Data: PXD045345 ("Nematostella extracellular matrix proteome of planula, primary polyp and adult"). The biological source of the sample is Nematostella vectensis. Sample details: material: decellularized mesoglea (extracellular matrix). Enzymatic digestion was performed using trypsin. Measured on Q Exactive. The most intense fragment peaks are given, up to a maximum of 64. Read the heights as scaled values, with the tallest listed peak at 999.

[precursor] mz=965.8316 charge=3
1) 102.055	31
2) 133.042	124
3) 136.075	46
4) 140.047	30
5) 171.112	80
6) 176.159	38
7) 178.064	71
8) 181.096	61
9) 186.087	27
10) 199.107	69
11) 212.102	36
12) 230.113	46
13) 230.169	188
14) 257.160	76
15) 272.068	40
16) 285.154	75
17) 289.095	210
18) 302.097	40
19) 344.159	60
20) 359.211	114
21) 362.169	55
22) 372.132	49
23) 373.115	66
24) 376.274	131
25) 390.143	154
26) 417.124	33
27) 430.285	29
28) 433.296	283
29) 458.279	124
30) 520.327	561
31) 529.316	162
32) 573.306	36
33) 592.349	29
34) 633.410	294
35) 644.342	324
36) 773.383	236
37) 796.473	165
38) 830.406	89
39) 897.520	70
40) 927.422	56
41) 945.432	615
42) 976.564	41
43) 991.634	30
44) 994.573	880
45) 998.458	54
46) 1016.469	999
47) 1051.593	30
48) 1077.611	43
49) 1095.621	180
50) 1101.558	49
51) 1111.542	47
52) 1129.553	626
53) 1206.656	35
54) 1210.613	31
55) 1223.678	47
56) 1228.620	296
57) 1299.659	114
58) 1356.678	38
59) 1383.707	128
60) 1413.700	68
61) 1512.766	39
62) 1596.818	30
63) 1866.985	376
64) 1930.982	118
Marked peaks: {"376.274": "y1", "433.296": "y2", "520.327": "y3", "633.410": "y4", "796.473": "y5", "897.520": "y6", "994.573": "y7", "1095.621": "y8", "1223.678": "y9", "1383.707": "y10", "1596.818": "y13", "359.211": "b1", "458.279": "b2", "529.316": "b3", "644.342": "b4", "773.383": "b5", "830.406": "b6", "945.432": "b7", "1016.469": "b8", "1129.553": "b9", "1228.620": "b10", "1299.659": "b11", "1356.678": "b12", "1413.700": "b13", "1512.766": "b14", "976.564": "y7-18", "1077.611": "y8-18", "1206.656": "y9-17", "927.422": "b7-18", "998.458": "b8-18", "1111.542": "b9-18", "1210.613": "b10-18", "430.285": "a2", "1101.558": "a9", "171.112": "internal VA", "181.096": "internal TP-18", "186.087": "internal AGG", "199.107": "internal TP", "212.102": "internal QT-18", "230.113": "internal QT", "285.154": "internal VAGG", "289.095": "internal C[Carbamidomethyl]Q", "302.097": "internal DEG", "344.159": "internal PTY-18", "362.169": "internal PTY", "372.132": "internal C[Carbamidomethyl]QT-18", "390.143": "internal C[Carbamidomethyl]QT", "417.124": "internal DEGD", "102.055": "immonium E", "133.042": "immonium C(cam)", "136.075": "immonium Y", "230.169": "whole tag"}
Sequence: [TMT6plex]-EVADEGDALVAGGVC[Carbamidomethyl]QTPTYLSGK[TMT6plex]
Posterior probability: 99%
Formula: C119[13C]8H205N29[15N]2O43S
Error: -0.3 ppm
Cleavages seen: 23 of 23
Protein's organism: Nematostella vectensis
Neutral mass: 2894.473 Da
Order not shown by the fragments: none